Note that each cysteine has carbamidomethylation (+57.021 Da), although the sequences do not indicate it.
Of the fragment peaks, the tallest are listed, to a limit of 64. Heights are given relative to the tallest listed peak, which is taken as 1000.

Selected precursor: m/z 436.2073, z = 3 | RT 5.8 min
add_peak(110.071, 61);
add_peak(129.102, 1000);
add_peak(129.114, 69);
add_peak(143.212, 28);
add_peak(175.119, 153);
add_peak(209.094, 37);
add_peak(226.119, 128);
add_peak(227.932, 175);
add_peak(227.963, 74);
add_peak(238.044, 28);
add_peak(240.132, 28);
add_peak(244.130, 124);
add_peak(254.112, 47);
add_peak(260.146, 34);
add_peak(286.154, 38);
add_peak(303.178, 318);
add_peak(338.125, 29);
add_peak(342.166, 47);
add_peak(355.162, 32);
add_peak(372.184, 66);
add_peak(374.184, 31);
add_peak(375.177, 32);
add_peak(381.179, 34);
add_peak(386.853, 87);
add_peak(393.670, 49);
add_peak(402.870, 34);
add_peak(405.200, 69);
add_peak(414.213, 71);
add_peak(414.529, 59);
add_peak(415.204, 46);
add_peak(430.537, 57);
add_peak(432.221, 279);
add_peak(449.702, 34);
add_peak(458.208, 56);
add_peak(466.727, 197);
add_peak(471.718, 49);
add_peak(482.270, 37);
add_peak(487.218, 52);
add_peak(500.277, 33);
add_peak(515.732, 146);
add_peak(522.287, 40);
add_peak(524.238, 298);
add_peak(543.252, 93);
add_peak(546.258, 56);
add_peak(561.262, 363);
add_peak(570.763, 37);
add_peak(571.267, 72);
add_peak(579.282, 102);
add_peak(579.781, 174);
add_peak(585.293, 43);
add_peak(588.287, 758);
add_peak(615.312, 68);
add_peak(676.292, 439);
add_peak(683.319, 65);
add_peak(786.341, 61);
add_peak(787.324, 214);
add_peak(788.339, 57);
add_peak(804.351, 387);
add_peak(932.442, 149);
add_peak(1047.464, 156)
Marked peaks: imm(R) 129.114, y1 175.119, int KD 244.130, b2 260.146, y2-17 286.154, y2 303.178, y6-18(2+) 393.670, y3-18 414.213, prec-17(3+) 430.537, y3 432.221, y7-17(2+) 458.208, y7(2+) 466.727, int DKQD 487.218, y8-17(2+) 515.732, y8(2+) 524.238, y4-18 543.252, y4 561.262, y9-18(2+) 579.282, y9-17(2+) 579.781, y9(2+) 588.287, y5 676.292, y6-18 786.341, y6-17 787.324, y6 804.351, y7 932.442, y8 1047.464
Top candidate: MKDKQDEEQR - 0.99
Mods: none | Elemental formula: C51H87N17O21S | Calculated mass: 1305.5983 Da | Precursor error: +1.3 ppm | Share of listed intensity explained: 64% | Bond coverage: 9 of 9 | Order taken from the database: none

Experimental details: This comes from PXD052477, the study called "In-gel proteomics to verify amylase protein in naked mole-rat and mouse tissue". Species in the dataset: Mus musculus and Heterocephalus glaber. Experimental condition: extract: in-gel tryptic digest. The digestion used trypsin. Recorded with HCD fragmentation (instrument: Orbitrap Exploris 480).